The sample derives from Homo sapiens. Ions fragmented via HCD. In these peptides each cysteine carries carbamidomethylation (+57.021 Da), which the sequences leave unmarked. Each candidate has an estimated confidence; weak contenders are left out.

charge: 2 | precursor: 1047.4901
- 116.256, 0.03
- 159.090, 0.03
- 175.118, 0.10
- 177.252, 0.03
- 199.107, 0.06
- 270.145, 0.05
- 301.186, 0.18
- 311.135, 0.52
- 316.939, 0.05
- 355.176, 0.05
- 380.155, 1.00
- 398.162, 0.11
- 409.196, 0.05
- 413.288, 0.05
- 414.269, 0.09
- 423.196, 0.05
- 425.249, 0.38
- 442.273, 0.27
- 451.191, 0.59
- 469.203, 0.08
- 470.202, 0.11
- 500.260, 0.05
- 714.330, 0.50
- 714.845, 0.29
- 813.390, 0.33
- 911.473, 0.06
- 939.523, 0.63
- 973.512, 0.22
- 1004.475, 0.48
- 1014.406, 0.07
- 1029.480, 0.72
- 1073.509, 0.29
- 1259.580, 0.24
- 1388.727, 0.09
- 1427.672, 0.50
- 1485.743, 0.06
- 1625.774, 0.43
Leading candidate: (-17.03)-QAQSAPTPAWDEDTAQIGPK [90%]
Modifications: cyclisation to pyroglutamate on the N-terminus; Molecular formula: C91H136N24O33; Matched intensity: 53%; Bond coverage: 8 of 19; Taxon: Homo sapiens; Measured neutral mass: 2092.966 Da
Matched peaks: 159.090: imm(W), 199.107: internal PT, 270.145: internal APT, 301.186: y3, 311.135: b3, 355.176: internal PAW, 380.155: b4-H2O, 398.162: b4, 414.269: y4, 451.191: b5-H2O, 469.203: b5, 470.202: internal PAWD, 813.390: y15^2, 1073.509: y10, 1259.580: y11, 1427.672: y13, 1625.774: y15